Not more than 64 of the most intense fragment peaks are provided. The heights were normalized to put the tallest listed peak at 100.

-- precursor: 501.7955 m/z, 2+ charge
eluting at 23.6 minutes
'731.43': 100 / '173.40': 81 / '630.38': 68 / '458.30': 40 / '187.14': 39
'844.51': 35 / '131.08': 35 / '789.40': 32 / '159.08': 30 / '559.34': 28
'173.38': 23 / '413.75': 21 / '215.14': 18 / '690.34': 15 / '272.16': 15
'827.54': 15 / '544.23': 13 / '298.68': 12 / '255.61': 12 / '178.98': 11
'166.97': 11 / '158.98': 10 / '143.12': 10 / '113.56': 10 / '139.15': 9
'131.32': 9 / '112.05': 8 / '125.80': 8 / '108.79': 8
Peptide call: SALTATPTLK [very high]
Modified residues: none | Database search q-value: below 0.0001 | From protein: Cyanophycinase (cphB, A0A0D8FUH3) | Neutral mass: 1001.576 Da
Ion assignments: 731.43 -> y7; 630.38 -> y6; 458.30 -> y4; 187.14 -> int LT-CO; 844.51 -> y8; 131.08 -> a2; 159.08 -> b2; 559.34 -> y5; 413.75 -> y8-H2O(2+); 215.14 -> int LT; 272.16 -> b3

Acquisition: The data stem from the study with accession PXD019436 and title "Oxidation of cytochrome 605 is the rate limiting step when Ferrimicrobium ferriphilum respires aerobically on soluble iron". This one is from Ferrimicrobium acidiphilum DSM 19497. Experimental condition: run type: fraction series; strain: DSM 19497; material: cells; fraction: basic reverse phase fraction 01. The proteins underwent trypsin digestion. Which instrument and fragmentation? Orbitrap Fusion and HCD.